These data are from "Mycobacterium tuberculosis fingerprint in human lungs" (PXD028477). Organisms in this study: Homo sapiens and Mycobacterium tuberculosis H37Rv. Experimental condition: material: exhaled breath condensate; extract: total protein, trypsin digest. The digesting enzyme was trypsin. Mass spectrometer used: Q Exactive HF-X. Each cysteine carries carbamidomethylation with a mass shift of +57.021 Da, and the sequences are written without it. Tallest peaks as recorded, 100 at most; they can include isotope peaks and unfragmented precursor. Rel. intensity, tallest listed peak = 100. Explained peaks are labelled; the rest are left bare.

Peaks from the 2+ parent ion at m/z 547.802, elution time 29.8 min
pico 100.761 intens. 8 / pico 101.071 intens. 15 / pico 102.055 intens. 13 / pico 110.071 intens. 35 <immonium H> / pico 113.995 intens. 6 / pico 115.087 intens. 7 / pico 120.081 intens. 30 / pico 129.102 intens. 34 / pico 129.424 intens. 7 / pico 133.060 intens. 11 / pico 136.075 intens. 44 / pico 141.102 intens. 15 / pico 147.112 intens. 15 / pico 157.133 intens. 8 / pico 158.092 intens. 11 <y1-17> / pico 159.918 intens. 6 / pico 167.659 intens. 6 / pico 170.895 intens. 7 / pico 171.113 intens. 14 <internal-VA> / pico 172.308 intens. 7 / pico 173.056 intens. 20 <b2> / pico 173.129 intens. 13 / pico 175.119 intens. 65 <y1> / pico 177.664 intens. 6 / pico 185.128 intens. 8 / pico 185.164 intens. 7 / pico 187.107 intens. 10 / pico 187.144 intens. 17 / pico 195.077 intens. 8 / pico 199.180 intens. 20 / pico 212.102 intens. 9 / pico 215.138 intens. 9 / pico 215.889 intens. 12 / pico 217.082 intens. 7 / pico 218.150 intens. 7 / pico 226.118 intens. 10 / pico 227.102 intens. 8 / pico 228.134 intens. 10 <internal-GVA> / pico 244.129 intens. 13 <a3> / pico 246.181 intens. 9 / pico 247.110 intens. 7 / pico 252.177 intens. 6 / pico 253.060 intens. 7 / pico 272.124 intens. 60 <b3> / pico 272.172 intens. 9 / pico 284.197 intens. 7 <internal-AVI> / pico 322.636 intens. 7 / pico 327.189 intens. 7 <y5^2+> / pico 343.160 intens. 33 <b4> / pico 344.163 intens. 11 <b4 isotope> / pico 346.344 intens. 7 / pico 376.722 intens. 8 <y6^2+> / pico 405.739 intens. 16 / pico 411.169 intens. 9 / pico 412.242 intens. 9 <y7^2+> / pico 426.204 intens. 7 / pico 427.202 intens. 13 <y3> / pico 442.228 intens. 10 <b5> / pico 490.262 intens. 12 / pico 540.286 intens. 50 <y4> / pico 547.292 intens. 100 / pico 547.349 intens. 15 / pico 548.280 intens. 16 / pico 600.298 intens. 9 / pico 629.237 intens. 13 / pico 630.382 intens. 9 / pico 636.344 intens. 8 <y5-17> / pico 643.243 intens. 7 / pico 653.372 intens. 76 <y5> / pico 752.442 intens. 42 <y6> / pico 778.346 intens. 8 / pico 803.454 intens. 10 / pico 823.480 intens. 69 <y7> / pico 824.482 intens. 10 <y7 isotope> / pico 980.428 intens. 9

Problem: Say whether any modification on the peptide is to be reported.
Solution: Negative.

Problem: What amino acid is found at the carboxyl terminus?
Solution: Arginine [R].

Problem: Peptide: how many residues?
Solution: Residues: 10.

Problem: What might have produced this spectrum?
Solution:
  DGVAVILHDR	99%